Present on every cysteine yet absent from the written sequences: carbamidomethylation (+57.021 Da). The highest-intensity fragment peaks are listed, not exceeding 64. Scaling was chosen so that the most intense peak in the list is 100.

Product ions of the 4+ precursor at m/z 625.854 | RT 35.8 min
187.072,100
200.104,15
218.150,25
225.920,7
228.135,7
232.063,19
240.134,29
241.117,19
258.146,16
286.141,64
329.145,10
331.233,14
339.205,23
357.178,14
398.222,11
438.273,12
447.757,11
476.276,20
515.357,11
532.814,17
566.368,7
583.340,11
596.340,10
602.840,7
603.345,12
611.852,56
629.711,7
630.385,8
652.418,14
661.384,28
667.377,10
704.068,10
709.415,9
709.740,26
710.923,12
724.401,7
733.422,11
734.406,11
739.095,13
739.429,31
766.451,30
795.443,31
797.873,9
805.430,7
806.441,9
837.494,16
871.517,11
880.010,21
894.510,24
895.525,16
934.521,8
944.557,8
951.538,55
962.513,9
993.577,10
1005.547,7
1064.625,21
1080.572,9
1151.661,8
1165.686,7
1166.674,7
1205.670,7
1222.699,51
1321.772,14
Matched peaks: y2 +AK = 218.15; y3 +L = 331.23; y5 +AL = 515.36; y6 +H = 652.42; y7 +N = 766.45; y8 +A = 837.49; y9 +N = 951.54; y9++ = 476.28; y10 +I = 1064.63; y10++ = 532.81; y11 +T = 1165.69; y11++ = 583.34; y12 +G = 1222.70; y12++ = 611.85; y13 +V = 1321.77; y13++ = 661.38; y14++ +V = 710.92; y17++ +PLQ = 880.01; y18+++ +K = 629.71; y21+++ +AQE = 739.10; b2 +DA = 187.07; b3 +V = 286.14; b4 +A = 357.18; b10 = 1080.57; y9-NH3 = 934.52; y12-NH3 = 1205.67; y12-H2O++ = 602.84; y12-NH3++ = 603.35; y17-NH3++ = 871.52; a3 = 258.15; internal-AQ = 200.10; internal-QV = 228.14; internal-AQE = 329.15; internal-PLQ = 339.21; internal-PLQV = 438.27; y21+++ 13C = 739.43
Shortlist:
- DAVAQEKPLQVVGTINANHALLAK | almost certain
Mods: none
Chemical formula: C110H186N32O34
Calculated monoisotopic mass: 2499.3809 Da
Matched intensity: 69%
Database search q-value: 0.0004

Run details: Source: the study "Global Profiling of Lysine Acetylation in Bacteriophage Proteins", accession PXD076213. Peptides were produced with trypsin as the protease. Precursors were fragmented using HCD; instrument: Q Exactive HF.